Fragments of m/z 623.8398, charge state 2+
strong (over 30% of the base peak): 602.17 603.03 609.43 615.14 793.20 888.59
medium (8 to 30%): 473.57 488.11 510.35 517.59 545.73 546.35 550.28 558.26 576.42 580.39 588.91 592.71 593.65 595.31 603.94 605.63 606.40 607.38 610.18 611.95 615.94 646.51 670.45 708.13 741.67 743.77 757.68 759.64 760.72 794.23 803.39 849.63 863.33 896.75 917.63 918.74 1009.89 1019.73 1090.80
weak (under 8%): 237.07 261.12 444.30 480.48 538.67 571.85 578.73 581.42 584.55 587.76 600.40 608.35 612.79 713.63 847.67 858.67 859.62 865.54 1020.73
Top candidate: [Carbamyl]-IAMEIEELKK
Reliability: strong
Alternatives: n/a
Mods: carbamylation on the N-terminus | Molecular formula: C54H95N13O18S | Error: +0.9 ppm | Matched intensity: 21% | Bond coverage: 6 of 9 | Order not fixed by the main ion series: E7-K10
Fragment matches:
  488.11 b4
  510.35 y8^2+
  517.59 y4
  615.14 precursor-H2O^2+
  646.51 y5
  741.67 y6-H2O
  759.64 y6
  760.72 y6 M+1
  888.59 y7
  1019.73 y8
  1020.73 y8 M+1
  1090.80 y9

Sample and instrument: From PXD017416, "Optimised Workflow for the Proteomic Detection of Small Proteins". Source organism: Bacillus subtilis subsp. subtilis str. 168. Sample details: strain: 168 trp+; material: cells; extract: Lys-C digest; method: LTQ Orbitrap Elite, CID. Tandem mass spectra were obtained by CID. Fragments were measured at unit resolution, so match them within 0.5 m/z.